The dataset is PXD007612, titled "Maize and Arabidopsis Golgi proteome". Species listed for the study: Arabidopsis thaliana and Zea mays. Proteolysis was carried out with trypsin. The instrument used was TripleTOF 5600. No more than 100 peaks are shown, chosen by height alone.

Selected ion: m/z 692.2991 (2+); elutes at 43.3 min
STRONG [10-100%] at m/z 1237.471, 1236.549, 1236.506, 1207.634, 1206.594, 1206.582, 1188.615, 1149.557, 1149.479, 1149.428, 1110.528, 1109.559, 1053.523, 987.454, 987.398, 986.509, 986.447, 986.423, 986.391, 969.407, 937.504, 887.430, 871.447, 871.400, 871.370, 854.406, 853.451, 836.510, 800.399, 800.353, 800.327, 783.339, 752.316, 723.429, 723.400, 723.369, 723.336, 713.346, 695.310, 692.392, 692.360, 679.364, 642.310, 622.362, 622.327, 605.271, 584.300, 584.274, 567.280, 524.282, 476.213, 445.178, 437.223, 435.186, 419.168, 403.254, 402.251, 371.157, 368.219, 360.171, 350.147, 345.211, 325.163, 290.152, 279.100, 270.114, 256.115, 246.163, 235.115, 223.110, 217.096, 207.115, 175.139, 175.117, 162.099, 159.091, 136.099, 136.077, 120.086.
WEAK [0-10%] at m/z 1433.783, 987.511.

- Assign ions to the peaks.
  y1 (175.117) | y2 (290.152) | y3 (437.223) | y4 (584.274) | y5 (713.346) | y6 (800.353) | y7 (871.400) | y8 (986.423) | y9 (1149.479) | y10 (1236.506) | b2 (235.115) | b7 (800.327) | y4-17 (567.280) | y5-18 (695.310) | y6-17 (783.339) | y7-17 (854.406) | y8-17 (969.407) | b2-18 (217.096) | a1 (120.086) | a2 (207.115) | internal-ASEF (435.186) | imm(Y) (136.077)

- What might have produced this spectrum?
  FSYDASEFFDR
Match confidence: confident, 99%

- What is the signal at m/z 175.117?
  m/z: 175.117 | Ion: y1 | Description: the last residue (R), charge 1+

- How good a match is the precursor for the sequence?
  theoretical_mz=692.2962; error=+4.2 ppm.

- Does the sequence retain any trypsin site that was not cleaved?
  No.